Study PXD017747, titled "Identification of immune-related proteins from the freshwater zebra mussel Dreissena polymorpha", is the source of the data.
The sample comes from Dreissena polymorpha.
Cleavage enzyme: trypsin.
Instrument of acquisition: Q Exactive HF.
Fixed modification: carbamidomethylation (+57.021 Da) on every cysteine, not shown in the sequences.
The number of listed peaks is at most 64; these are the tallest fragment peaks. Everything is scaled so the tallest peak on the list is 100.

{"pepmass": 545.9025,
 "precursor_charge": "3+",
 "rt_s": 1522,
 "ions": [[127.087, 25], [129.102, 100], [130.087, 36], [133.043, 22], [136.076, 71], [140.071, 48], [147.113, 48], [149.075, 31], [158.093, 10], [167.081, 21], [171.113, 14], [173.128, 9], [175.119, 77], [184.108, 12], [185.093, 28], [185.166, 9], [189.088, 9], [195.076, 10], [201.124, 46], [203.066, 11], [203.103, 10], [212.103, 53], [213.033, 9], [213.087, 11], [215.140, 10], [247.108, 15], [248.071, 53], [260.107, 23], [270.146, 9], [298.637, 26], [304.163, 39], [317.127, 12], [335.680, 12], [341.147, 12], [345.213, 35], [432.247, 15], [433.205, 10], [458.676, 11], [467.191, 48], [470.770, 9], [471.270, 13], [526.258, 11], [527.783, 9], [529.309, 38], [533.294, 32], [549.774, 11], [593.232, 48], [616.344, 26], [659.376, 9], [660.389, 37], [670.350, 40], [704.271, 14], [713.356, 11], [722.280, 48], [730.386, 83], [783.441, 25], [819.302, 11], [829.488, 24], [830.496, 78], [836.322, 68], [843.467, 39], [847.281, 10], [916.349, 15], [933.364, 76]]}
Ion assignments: y1 +R 175.119 | y2 +E 304.163 | y3 +E 433.205 | y4 +C 593.232 | y5 +E 722.280 | y6 +N 836.322 | y7^2 +P 467.191 | b2 +IG 171.113 | y1-NH3 158.093 | y5-H2O 704.271 | y6-NH3 819.302 | y7-NH3 916.349 | y7-NH3^2 458.676 | internal PNE 341.147 | imm(C(cam)) 133.043
Proposed peptide: IGADSTSAPNECEER
Conf.: near certain
PTMs: only the fixed ones
Molecular formula: C63H102N20O29S
Calculated monoisotopic mass: 1634.6842 Da
Matched intensity: 24%
Bonds covered: 8 of 14
Neutral mass: 1634.686 Da
Order not fixed by the main ion series: I1-G2, A3-A8